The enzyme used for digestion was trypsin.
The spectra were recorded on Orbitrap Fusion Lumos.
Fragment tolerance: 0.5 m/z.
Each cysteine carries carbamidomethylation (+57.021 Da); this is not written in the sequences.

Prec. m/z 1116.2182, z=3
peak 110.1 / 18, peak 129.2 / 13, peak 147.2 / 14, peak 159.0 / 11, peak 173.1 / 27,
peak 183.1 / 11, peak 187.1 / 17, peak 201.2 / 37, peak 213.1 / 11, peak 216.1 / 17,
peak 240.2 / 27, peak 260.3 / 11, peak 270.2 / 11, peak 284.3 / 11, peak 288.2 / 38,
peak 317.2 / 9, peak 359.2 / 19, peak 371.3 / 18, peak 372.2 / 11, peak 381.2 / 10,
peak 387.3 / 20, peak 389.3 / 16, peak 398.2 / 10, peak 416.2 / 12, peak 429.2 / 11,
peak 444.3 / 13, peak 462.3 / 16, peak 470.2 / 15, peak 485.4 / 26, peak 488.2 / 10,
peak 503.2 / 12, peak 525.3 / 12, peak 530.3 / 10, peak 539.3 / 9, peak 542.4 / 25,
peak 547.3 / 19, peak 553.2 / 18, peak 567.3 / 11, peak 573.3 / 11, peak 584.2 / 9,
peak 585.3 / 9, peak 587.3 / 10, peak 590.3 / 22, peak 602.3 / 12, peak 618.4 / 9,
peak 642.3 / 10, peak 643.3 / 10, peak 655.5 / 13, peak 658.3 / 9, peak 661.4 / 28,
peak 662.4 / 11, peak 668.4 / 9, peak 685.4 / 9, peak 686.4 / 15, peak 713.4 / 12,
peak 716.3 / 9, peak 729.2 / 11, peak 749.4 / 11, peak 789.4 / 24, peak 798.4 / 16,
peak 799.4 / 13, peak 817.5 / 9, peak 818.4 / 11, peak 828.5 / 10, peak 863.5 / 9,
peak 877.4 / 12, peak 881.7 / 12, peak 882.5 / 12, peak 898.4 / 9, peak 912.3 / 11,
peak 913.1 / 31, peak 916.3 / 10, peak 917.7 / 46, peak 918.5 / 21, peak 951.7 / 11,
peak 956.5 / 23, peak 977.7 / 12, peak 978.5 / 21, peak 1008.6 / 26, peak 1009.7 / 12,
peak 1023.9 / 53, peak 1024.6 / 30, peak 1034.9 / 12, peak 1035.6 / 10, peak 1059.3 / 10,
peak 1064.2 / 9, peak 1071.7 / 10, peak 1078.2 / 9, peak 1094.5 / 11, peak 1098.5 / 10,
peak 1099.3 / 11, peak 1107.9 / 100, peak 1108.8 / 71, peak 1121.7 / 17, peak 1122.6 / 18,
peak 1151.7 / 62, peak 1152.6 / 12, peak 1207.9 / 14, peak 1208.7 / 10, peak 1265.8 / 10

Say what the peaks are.
y_1 (147.2); y_2 (260.3); y_4 (462.3); y_5 (590.3); y_6 (661.4); y_7 (798.4); y_9 (1008.6); y_10 (1121.7); y_16^2 (917.7); y_18^2 (1023.9); y_19^2 (1059.3); y_20^2 (1107.9); y_22^2 (1207.9); b_2 (201.2); b_4 (387.3); b_5 (488.2); b_6 (602.3); b_8 (818.4); y_4-H2O (444.3); y_5-NH3 (573.3); b_5-H2O (470.2); b_7-H2O (685.4); b_7-NH3 (686.4); a_4 (359.2); immonium H (110.1); immonium W (159.0); y_6 iso1 (662.4); y_9 iso1 (1009.7)

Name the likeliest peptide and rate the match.
VTGETNTDDLSPAPDAWSRPDIPLHAQAMLK
Match probability: 99%

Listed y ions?
y1, y2, y4, y5, y6, y7, y9, y10, y16, y18, y19, y20 and y22.